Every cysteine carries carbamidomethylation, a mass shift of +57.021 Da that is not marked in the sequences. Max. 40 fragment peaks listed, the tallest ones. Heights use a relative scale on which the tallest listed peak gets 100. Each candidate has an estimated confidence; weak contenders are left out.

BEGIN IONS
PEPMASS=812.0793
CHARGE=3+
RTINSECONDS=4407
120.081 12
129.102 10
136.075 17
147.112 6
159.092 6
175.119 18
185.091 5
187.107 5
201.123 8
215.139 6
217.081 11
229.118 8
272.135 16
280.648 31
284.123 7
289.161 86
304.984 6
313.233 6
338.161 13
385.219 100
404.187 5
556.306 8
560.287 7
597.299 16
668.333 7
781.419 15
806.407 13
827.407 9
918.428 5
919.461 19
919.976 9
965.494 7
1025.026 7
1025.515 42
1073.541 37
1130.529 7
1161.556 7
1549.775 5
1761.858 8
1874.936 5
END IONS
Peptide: RLDPDAIPSPIQVIEDDRN[+0.9840]NR
Conf.: weak, 50%
Other possibilities: RIDPDAIPSPIQVIEDDRN[+0.9840]NR - weak, 50%
Measured neutral mass: 2433.216 Da
Fragment assignments (top candidate):
385.219 b3
289.161 y2
1025.515 y18++
1073.541 b19++
280.648 y4++
919.461 y16++
175.119 y1
597.299 b5
272.135 y2-NH3
781.419 b7
338.161 y5++
806.407 p-NH3+++
827.407 y14++
201.123 int(LD-CO)
229.118 int(LD)
668.333 b6
965.494 b9
560.287 y4
284.123 int(PDA)
404.187 y3
1874.936 b17
185.091 int(PS)

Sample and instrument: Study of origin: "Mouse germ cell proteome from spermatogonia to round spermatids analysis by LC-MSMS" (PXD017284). Organism of origin: Mus musculus. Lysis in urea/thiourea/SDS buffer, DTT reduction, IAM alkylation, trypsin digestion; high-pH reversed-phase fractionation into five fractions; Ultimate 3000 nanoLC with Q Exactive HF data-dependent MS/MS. Experimental condition: material: male germ cells; time: round spermatids; fraction: fraction 1. Proteolysis: trypsin. The instrument in this experiment was Q Exactive HF; ions were fragmented by HCD.